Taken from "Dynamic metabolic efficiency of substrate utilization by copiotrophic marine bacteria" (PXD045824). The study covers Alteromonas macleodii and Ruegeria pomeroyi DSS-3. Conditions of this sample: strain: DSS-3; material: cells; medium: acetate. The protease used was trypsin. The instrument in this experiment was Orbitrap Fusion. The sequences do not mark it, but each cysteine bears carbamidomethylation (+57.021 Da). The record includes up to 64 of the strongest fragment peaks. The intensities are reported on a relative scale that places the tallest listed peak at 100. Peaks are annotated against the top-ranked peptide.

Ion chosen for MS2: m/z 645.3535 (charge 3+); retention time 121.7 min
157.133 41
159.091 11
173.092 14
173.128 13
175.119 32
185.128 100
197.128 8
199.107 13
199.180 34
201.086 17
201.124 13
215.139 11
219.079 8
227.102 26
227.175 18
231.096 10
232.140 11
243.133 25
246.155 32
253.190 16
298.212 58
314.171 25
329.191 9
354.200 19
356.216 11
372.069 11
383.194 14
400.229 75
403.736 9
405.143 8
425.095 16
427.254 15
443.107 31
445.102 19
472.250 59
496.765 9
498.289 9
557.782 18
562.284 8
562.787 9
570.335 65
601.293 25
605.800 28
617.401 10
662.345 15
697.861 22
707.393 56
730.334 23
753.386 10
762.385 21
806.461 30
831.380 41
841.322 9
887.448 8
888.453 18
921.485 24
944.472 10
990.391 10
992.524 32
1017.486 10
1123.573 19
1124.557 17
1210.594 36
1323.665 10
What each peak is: 157.133: a2, 173.092: int EA-CO, 173.128: int LS-CO, 175.119: y1, 185.128: b2, 199.180: int LI-CO, 201.086: int EA, 201.124: int LS, 215.139: int IE-CO, 219.079: int SM, 227.175: int LI, 232.140: y2, 243.133: int IE, 298.212: b3, 314.171: int IEA, 354.200: y7++, 356.216: int LIE, 400.229: y4, 403.736: y8++, 405.143: int SMAD, 427.254: int ALIE, 496.765: y10++, 562.284: y11++, 562.787: y11++ iso1, 570.335: y6, 605.800: y12++, 662.345: y13++, 697.861: y14++, 707.393: y7, 762.385: y15++, 806.461: y8, 921.485: y9, 992.524: y10, 1123.573: y11, 1210.594: y12
Best candidate: IALIEALSMADVHGLPAGR (99%)
Modified residues: none
Molecular formula: C85H144N24O25S
Precursor mass error: -3.5 ppm
Intensity explained: 65%
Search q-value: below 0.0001
Protein: Peptidoglycan binding protein, putative (SPO1929, Q5LS41)
Protein positions: 76-94
Protein's organism: Ruegeria pomeroyi